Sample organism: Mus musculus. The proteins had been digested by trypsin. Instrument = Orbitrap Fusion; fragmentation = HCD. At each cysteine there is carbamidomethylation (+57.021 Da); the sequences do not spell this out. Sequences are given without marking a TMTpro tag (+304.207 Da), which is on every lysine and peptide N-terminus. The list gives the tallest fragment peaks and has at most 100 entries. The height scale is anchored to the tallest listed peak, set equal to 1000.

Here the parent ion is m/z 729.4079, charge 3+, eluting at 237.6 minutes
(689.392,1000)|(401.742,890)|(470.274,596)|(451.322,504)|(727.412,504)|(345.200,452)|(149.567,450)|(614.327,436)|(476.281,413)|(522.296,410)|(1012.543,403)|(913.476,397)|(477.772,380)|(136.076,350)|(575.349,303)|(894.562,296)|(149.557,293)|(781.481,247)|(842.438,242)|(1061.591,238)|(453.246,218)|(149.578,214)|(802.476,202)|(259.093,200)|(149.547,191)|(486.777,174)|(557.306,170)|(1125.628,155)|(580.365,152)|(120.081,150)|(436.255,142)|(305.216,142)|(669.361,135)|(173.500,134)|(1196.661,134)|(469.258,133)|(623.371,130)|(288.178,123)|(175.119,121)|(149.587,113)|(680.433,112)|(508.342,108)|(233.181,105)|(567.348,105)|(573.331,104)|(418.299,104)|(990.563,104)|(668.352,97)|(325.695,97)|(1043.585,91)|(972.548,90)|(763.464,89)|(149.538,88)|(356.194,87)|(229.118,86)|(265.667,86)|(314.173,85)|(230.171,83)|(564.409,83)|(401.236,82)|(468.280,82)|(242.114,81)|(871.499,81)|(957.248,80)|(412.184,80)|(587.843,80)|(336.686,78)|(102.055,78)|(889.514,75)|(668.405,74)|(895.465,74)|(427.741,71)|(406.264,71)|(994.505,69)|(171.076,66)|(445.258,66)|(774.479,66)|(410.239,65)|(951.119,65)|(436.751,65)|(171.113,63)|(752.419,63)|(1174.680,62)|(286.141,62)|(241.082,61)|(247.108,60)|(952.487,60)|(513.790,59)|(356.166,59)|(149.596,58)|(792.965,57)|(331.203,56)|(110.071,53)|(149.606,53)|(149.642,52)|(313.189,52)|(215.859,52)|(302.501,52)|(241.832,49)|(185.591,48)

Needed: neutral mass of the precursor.
Multiplying (m/z − 1.00728) by 3 gives a neutral mass of 2185.202 Da.

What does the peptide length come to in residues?
Residues: 19.

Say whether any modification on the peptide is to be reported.
Modifications to report: none.

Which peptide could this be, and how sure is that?
#1 GNVNLSTAIVADLGSPPTR [99%]

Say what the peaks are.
{"y(1)": 175.119, "y(4)": 470.274, "y(5)": 557.306, "y(6)": 614.327, "y(7)": 727.412, "y(8)": 842.438, "y(9)": 913.476, "y(10)": 1012.543, "y(11)": 1125.628, "y(12)": 1196.661, "b(2)": 476.281, "b(3)": 575.349, "b(4)": 689.392, "b(5)": 802.476, "b(6)": 889.514, "b(7)": 990.563, "b(8)": 1061.591, "b(9)": 1174.680, "y(3)-NH3": 356.194, "y(4)-NH3": 453.246, "y(9)-H2O": 895.465, "b(6)-H2O": 871.499, "b(7)-H2O": 972.548, "b(8)-H2O": 1043.585, "a(5)": 774.479, "internal GSP": 242.114, "internal VAD": 286.141, "intact tag": 305.216}

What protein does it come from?
Major facilitator superfamily domain-containing protein 10 (Mfsd10, Q9D2V8), residues 156 to 174.